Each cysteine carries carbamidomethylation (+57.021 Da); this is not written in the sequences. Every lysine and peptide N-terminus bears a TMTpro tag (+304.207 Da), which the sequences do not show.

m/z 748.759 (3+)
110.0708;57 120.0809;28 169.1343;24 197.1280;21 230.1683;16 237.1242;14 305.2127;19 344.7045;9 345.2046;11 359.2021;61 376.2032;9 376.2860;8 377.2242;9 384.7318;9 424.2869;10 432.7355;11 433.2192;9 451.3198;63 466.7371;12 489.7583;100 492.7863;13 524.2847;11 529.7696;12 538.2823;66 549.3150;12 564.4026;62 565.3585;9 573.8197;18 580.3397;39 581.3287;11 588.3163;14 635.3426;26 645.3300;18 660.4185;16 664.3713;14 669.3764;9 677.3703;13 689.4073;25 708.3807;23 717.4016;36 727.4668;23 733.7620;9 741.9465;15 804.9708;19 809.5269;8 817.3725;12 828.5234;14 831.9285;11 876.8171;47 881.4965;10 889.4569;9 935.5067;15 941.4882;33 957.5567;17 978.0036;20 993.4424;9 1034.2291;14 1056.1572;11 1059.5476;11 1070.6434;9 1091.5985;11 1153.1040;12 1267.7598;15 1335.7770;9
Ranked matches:
  FQHFNPVLETYIK (secure)
PTMs: only the fixed ones; Molecular formula: C95[13C]14H164N20[15N]4O26; Theoretical neutral mass: 2243.2600 Da; Backbone bonds with an ion: 11 of 12; Residues the ladder does not order: F1-Q2
Assignments:
489.7583 → b5(2+)
538.2823 → b6(2+)
451.3198 → y1
564.4026 → y2
359.2021 → b3(2+)
110.0708 → imm(H)
580.3397 → b2
717.4016 → b3
120.0809 → imm(F)
689.4073 → a3
169.1343 → internal-PV-CO
727.4668 → y3
197.1280 → internal-PV
305.2127 → whole tag
957.5567 → y5
828.5234 → y4
529.7696 → b6-NH3(2+)
432.7355 → b4(2+)
831.9285 → b11-H2O(2+)
424.2869 → a1
1070.6434 → y6

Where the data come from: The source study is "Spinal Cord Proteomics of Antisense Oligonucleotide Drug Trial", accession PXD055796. The sample is from Homo sapiens. The sample: run type: fraction series; material: spinal cord tissue; extract: high-pH reversed-phase peptide fraction; fraction: 24. Peptides were generated by digestion with trypsin. Instrument: Orbitrap Astral; fragmentation: HCD.